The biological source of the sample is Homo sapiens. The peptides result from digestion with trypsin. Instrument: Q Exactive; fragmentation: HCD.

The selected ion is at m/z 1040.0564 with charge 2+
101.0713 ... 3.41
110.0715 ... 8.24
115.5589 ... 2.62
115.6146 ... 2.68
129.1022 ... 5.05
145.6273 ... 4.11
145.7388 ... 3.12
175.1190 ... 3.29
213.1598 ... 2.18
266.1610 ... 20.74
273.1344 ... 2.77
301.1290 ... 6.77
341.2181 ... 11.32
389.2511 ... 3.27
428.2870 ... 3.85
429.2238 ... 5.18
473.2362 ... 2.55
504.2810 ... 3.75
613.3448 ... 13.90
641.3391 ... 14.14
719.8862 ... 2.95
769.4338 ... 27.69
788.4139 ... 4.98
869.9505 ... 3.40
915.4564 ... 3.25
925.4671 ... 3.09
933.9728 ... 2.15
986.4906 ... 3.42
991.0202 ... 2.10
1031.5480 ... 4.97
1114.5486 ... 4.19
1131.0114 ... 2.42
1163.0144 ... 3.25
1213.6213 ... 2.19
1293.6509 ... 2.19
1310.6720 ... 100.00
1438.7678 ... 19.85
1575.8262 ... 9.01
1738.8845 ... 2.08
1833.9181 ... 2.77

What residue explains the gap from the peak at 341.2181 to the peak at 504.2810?
Difference 163.0629, in line with tyrosine (Y) (residue mass 163.0633).

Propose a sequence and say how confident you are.
VLQYHKPVQASYFETLR
P(correct): 99%

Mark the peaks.
175.12 = y1 +R; 389.25 = y3 +TL; 915.46 = y7; 986.49 = y8 +A; 1114.55 = y9 +Q; 1213.62 = y10 +V; 1310.67 = y11 +P; 1438.77 = y12 +K; 719.89 = y12 2+; 1575.83 = y13 +H; 788.41 = y13 2+; 1738.88 = y14 +Y; 869.95 = y14 2+; 933.97 = y15 2+ +Q; 213.16 = b2 +VL; 341.22 = b3 +Q; 504.28 = b4 +Y; 641.34 = b5 +H; 769.43 = b6 +K; 1293.65 = y11-NH3; 925.47 = y15-NH3 2+; 613.34 = a5; 1031.55 = precursor-NH3 2+; 266.16 = int. HK; 273.13 = int. YH-CO; 301.13 = int. YH; 429.22 = int. YHK; 101.07 = imm Q; 110.07 = imm H

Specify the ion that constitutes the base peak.
m/z 1310.6720 represents y11, namely the last 11 residues (PVQASYFETLR), charge 1+.

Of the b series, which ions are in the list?
b2, b3, b4, b5 and b6.

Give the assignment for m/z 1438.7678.
The ion y12 accounts for m/z 1438.7678: the last 12 residues (KPVQASYFETLR), charge 1+.